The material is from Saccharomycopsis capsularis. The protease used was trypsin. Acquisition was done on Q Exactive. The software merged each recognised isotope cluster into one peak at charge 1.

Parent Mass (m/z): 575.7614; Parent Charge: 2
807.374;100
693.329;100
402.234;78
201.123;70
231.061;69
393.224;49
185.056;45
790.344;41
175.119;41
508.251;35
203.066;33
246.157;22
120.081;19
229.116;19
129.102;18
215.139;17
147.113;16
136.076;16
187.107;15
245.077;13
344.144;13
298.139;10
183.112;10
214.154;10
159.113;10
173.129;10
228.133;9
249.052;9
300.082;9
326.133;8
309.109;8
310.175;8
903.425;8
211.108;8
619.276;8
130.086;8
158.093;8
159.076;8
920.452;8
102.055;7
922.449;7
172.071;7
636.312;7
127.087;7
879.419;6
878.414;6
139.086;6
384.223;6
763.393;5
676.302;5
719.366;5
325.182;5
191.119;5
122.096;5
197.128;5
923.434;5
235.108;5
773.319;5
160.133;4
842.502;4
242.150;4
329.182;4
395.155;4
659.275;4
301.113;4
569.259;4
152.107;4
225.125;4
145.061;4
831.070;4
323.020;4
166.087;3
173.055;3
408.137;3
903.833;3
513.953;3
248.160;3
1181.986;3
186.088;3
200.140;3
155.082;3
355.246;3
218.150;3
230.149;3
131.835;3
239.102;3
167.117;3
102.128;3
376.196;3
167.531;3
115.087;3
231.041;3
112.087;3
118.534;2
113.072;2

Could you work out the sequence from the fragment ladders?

Converting the precursor at m/z 575.7614 (2+) to neutral mass gives 1149.508 Da.

y series | from C-terminus | start H2O + H+ (19.018):
y1 175.119: +156.101 = R
y2 246.157: +71.038 = A
y3 393.224: +147.067 = F
y4 508.251: +115.027 = D
y5 636.312: +128.061 = Q
y6 693.329: +57.017 = G
y7 807.374: +114.045 = N
y8 920.452: +113.078 = L/I
The last y ion falls 230.06 short of MH+, which corresponds to a mass that would fit D + D

b series read N-terminus first; origin at a proton (1.007):
b2 231.061: +230.054 = a mass that would fit D + D
b3 344.144: +113.083 = L/I

Together the steps give <gap 230.054>LNGQDFAR, with each open stretch written as its mass. Mass does not tell L from I, so L stands for either.

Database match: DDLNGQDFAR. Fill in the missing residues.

230.054: DD, 230.054 by calculation
Its calculated mass is 1149.505 Da, and the precursor gives 1149.508.

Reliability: firm, 99%
Ions assigned:
807.374  y7
693.329  y6
201.123  DL-CO internal
231.061  b2
393.224  y3
790.344  y7-NH3
175.119  y1
508.251  y4
203.066  a2
246.157  y2
120.081  immonium F
229.116  DL internal
344.144  b3
228.133  LN internal
326.133  b3-H2O
903.425  y8-NH3
619.276  y5-NH3
158.093  y1-NH3
920.452  y8
172.071  NG internal
636.312  y5
676.302  y6-NH3
301.113  GQD internal
186.088  GQ internal
200.140  LN-CO internal
376.196  y3-NH3
112.087  immonium R-NH3